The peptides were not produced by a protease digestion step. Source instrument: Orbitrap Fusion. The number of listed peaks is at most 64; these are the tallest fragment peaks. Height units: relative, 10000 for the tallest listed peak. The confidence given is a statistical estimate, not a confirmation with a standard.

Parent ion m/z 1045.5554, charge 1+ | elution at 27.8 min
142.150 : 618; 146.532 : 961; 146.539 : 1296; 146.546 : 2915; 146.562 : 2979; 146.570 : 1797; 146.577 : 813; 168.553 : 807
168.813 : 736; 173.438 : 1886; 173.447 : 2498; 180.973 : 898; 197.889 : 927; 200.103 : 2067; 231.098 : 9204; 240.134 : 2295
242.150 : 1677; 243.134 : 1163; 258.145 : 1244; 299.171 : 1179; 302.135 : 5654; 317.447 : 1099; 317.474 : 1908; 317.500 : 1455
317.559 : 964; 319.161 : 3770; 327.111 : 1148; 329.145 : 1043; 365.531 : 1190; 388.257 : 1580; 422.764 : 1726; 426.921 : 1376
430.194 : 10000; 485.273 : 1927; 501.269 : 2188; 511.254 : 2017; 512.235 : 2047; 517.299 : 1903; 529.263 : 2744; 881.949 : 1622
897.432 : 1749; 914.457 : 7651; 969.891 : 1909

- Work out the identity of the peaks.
  388.26 y3 +KQL; 517.30 y4 +E; 231.10 b2 +TE; 302.14 b3 +A; 430.19 b4 +Q; 529.26 b5 +V; 914.46 b8 +EKQ; 242.15 y2-18; 511.25 b5-18; 512.24 b5-17; 897.43 b8-17; 501.27 a5; 200.10 AQ internal; 240.13 EK-18 internal; 258.15 EK internal; 299.17 AQV internal; 329.15 EAQ internal; 485.27 QVEK internal

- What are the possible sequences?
  TEAQVEKQL (0.99)